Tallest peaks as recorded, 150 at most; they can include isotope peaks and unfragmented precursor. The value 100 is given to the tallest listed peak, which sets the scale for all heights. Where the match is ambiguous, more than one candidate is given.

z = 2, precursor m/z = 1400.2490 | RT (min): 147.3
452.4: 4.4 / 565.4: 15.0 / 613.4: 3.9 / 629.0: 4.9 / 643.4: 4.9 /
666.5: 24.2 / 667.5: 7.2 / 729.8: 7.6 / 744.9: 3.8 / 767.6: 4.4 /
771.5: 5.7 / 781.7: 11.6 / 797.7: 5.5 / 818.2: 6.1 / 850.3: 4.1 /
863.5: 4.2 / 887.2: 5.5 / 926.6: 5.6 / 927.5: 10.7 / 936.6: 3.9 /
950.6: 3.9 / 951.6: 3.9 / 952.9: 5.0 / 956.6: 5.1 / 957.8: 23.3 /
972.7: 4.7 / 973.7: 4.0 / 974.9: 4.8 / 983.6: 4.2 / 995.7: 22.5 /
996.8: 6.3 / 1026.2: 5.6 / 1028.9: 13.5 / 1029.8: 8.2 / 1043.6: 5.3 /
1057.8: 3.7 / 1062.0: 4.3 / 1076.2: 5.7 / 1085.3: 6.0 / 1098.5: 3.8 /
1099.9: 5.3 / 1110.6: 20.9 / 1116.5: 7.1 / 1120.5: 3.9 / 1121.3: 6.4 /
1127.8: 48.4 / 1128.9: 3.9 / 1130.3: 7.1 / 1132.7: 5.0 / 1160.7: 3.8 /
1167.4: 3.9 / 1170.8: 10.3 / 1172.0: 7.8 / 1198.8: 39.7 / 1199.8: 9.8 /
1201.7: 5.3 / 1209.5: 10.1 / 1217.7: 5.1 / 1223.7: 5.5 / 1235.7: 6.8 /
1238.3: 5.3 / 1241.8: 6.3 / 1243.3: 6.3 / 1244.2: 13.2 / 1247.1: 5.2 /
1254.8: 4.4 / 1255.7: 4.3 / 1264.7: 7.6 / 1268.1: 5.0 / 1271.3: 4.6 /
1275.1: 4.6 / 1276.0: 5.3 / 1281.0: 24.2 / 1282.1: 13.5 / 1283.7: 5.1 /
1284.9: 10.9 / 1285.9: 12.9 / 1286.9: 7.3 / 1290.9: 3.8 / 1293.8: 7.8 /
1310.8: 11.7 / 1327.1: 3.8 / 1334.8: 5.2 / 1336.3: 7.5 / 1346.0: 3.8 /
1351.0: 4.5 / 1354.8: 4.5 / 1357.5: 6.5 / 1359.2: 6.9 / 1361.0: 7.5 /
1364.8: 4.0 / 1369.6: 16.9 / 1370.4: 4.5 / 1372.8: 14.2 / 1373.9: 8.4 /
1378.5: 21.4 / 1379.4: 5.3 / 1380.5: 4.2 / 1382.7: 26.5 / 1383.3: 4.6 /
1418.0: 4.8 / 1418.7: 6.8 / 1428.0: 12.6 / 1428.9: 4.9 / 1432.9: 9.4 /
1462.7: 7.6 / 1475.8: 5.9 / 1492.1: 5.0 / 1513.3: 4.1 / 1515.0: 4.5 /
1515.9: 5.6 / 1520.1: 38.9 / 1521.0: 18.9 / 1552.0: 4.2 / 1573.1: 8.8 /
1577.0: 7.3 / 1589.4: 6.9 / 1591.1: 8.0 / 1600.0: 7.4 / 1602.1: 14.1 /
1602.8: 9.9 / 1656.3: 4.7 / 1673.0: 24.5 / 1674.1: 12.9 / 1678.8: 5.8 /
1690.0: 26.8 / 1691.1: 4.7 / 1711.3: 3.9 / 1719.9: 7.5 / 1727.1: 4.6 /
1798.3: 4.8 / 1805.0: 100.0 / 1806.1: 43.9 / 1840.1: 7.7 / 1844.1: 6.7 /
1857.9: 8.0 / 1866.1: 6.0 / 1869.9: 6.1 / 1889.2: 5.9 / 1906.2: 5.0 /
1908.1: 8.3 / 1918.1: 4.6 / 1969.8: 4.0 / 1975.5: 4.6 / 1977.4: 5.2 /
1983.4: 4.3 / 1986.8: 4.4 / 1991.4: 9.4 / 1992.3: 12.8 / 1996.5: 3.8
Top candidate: TIVTSEIGRAVASSFGLDTIDTLTGFK
Confidence: 99%
Modified residues: none | Precursor mass error: +4.7 ppm | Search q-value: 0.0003 | Protein match: Phosphoglucomutase (pgcA, P18159) | Residues: 355-381 | Protein's organism: Bacillus subtilis | Neutral mass: 2798.483 Da | Residues whose order the peaks leave open: T1-R9, A10-V11, T24-K27
Peak identities:
452.4	y4
565.4	y5
613.4	b6-18
666.5	y6
667.5	y6 isotope
781.7	y7
957.8	b9
995.7	y9
996.8	y9 isotope
1028.9	b10 or y20(2+)
1110.6	y10
1127.8	b11
1128.9	b11 isotope
1170.8	a12
1198.8	b12
1199.8	b12 isotope
1223.7	y11
1281.0	y12
1282.1	y12 isotope
1285.9	b13
1286.9	b13 isotope
1354.8	b14-18
1372.8	b14
1373.9	b14 isotope
1428.0	y13
1428.9	y13 isotope
1515.0	y14
1520.1	b15
1521.0	b15 isotope
1577.0	b16
1602.1	y15
1673.0	y16
1674.1	y16 isotope
1690.0	b17
1691.1	b17 isotope
1805.0	b18
1806.1	b18 isotope
1889.2	b19-17
1906.2	b19

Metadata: The origin of the sample is Bacillus subtilis subsp. subtilis str. 168. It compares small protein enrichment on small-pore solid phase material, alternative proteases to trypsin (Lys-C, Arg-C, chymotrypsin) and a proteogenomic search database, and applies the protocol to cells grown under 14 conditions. The sample: strain: 168 trp+; material: cells; extract: Lys-C digest; method: LTQ Orbitrap Elite, CID. For digestion, trypsin was used. Fragmentation mode: CID. Fragment tolerance: 0.5 m/z.